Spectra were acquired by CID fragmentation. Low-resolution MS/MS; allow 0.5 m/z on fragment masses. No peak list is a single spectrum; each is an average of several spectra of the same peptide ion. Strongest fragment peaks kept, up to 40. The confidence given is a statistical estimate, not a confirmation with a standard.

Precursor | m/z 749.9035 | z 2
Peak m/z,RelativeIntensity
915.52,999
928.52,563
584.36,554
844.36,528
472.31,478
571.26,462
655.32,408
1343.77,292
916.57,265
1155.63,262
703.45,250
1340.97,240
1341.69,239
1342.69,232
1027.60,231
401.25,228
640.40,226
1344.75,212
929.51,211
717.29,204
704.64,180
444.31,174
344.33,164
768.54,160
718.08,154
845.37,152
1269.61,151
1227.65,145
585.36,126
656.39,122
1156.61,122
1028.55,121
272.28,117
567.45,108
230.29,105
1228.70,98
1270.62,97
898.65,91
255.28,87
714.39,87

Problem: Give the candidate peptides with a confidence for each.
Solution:
1. (+229.16)-NGAVC(+57.02)LAPTNPR (99%)

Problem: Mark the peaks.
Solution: y2 (272.28), y5 (584.36), y6 (655.32), y7 (768.54), y8 (928.52), y9 (1027.60), y11 (1155.63), b1 (344.33), b2 (401.25), b3 (472.31), b4 (571.26), b6 (844.36), b7 (915.52), b10 (1227.65), y2-NH3 (255.28), b5-NH3 (714.39), a3 (444.31), a5 (703.45), y5 iso1 (585.36), y6 iso1 (656.39), b6 iso1 (845.37), b7 iso1 (916.57), y8 iso1 (929.51), y9 iso1 (1028.55), y11 iso1 (1156.61), b10 iso1 (1228.70)